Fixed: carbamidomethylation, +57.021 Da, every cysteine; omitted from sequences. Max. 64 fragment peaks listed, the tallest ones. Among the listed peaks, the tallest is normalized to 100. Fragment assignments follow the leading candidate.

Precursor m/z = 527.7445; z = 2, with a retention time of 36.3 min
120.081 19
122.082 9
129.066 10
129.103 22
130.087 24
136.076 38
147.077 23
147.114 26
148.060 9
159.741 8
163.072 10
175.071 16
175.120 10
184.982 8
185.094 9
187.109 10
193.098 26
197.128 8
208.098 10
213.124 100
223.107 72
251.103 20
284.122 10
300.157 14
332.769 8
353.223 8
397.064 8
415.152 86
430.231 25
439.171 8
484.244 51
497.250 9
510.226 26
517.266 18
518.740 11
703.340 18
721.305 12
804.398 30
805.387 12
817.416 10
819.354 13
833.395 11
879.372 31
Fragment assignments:
y(1) +K 147.114
y(4) +PAD 430.231
y(5) +S 517.266
y(6) +W 703.340
y(7) +T 804.398
b(2) +SY 251.103
y(1)-18 129.103
y(1)-17 130.087
a(2) 223.107
precursor-18(2+) 518.740
immonium Y 136.076
Possible peptides: {"SYTWSPADK": "high"}
Modifications: none; Elemental formula: C48H67N11O16; Monoisotopic mass: 1053.4767 Da; Precursor mass error: -2.2 ppm; Intensity explained: 34%; From protein: alpha,alpha-trehalase (AO090120000052, Q2U6X8); Location: 199-207; Protein's organism: Aspergillus oryzae; Specificity: one end was not made by the enzyme

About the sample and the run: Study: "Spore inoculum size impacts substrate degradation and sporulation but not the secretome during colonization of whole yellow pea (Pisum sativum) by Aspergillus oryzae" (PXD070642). The study's record names Lathyrus oleraceus and Aspergillus oryzae RIB40. Experimental condition: material: aqueous extract of colonized pea; time: 7 days; medium: whole yellow pea (solid-state fermentation). The protease used was trypsin. Acquired on Orbitrap Exploris 480.